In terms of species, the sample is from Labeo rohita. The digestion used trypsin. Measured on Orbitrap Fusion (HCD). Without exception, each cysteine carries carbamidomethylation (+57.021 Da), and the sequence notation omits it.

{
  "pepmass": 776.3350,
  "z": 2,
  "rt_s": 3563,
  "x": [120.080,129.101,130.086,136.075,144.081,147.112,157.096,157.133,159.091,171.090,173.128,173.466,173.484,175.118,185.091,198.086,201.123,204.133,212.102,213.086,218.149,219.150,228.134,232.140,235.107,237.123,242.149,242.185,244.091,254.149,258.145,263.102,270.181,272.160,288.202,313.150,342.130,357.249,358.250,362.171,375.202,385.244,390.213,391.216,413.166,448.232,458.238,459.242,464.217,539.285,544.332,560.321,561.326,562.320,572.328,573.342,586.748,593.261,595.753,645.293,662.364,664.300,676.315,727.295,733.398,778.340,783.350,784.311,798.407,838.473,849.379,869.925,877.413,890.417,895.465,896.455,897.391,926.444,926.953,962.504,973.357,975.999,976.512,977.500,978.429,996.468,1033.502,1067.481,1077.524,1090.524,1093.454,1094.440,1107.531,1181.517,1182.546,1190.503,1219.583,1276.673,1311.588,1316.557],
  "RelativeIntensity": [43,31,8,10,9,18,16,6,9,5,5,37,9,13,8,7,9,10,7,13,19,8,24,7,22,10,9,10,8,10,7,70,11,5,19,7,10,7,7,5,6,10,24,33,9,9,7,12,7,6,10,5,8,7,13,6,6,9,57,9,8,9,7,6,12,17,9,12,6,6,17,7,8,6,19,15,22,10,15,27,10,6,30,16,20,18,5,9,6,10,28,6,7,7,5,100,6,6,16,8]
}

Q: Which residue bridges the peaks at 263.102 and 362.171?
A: Subtraction gives 99.069, which matches the residue mass of valine (V) (99.068).

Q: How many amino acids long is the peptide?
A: The peptide is 14 residues long.

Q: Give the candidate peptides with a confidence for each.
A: FDVPDEANAEMDAK
Match probability: 99%

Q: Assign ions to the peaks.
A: F immonium 120.080 | y(1)-H2O 129.101 | y(1)-NH3 130.086 | y(1) 147.112 | y(2)-NH3 201.123 | y(2) 218.149 | a(2) 235.107 | b(2) 263.102 | int(PDE) 342.130 | b(3) 362.171 | int(PDEA) 413.166 | y(4) 464.217 | y(11)-H2O²⁺ 586.748 | y(5) 593.261 | y(11)²⁺ 595.753 | y(12)²⁺ 645.293 | y(6) 664.300 | y(7) 778.340 | y(8) 849.379 | y(9) 978.429 | y(10) 1093.454 | y(11) 1190.503

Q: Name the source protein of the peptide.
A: Ras GTPase-activating IQGAP1 (ROHU_024704, A0A498MM11), residues 1268 to 1281 (shared; other genes: 1).

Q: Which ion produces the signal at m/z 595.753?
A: The ion y(11)²⁺ accounts for m/z 595.753: the last 11 residues (PDEANAEMDAK), charge 2+.